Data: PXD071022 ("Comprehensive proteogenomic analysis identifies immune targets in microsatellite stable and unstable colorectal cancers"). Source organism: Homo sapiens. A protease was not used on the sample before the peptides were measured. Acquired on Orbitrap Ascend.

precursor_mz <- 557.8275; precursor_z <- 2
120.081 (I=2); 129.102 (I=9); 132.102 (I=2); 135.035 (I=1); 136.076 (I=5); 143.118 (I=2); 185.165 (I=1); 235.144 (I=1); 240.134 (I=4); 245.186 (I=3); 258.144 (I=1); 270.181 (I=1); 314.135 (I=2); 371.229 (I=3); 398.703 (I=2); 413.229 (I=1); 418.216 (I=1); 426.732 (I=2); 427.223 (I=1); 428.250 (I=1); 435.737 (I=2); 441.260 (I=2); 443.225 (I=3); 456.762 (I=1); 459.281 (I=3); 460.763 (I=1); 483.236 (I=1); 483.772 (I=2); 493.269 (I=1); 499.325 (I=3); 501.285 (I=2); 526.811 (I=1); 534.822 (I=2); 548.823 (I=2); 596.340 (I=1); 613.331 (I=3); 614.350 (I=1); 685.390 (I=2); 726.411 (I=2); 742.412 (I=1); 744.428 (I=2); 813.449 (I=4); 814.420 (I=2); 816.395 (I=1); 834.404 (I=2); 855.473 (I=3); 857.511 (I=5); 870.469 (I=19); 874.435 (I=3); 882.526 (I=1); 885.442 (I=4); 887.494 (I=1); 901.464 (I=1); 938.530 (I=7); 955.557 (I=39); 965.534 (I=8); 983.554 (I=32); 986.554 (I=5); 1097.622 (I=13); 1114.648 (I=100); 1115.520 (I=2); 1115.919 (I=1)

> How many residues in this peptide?
Residue count: 11.

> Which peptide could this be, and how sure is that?
KELKDAGAGLL
Confidence: 0.99

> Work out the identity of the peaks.
132.102 is y1, 245.186 is y2, 744.428 is y8, 857.511 is y9, 986.554 is y10, 258.144 is b2, 371.229 is b3, 499.325 is b4, 614.350 is b5, 685.390 is b6, 742.412 is b7, 813.449 is b8, 870.469 is b9, 435.737 is b9^2, 983.554 is b10, 726.411 is y8-H2O, 240.134 is b2-H2O, 596.340 is b5-H2O, 426.732 is b9-H2O^2, 427.223 is b9-NH3^2, 483.772 is b10-NH3^2, 955.557 is a10, 548.823 is prec-H2O^2, 1114.648 is prec, 428.250 is int(LKDA)